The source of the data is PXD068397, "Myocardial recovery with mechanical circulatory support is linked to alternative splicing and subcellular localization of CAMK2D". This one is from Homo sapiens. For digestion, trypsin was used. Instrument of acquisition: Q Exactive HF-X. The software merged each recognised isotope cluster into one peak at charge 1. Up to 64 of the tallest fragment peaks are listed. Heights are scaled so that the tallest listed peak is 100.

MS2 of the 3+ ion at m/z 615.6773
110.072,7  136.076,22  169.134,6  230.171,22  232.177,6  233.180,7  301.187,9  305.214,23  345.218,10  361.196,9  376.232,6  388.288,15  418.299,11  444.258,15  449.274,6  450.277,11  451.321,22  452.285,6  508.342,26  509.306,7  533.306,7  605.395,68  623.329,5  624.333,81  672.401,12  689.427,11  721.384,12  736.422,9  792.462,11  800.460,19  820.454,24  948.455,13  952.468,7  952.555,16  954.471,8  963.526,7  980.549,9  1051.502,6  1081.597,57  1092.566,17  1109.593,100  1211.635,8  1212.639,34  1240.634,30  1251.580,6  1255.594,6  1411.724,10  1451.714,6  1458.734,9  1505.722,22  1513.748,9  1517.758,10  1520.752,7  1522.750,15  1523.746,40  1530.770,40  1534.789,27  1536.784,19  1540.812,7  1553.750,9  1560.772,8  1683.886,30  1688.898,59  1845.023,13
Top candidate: [TMTpro]-IRDQYEMPGK[TMTpro] [near certain]
PTMs: a TMTpro tag on the N-terminus and a TMTpro tag on K10 | Formula: C69[13C]14H135N17[15N]4O23S | Precursor mass error: -0.6 ppm | Cleavages seen: 7 of 9 | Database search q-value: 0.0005 | Source protein: Titin (TTN, Q8WZ42) | Precursor neutral mass: 1844.010 Da | Residues the ladder does not order: R2-D3, Q4-Y5
Assigned peaks: 451.321 y(1) +K[TMTpro], 508.342 y(2) +G, 605.395 y(3) +P, 418.299 b(1) +[TMTpro]-I, 689.427 b(3) +RD, 345.218 b(3)++, 980.549 b(5) +QY, 1109.593 b(6) +E, 1240.634 b(7) +M, 672.401 b(3)-NH3, 800.460 b(4)-NH3, 963.526 b(5)-NH3, 1092.566 b(6)-NH3, 952.555 a(5), 1081.597 a(6), 1212.639 a(7), 1845.023 parent, 136.076 imm Y, 305.214 tag ion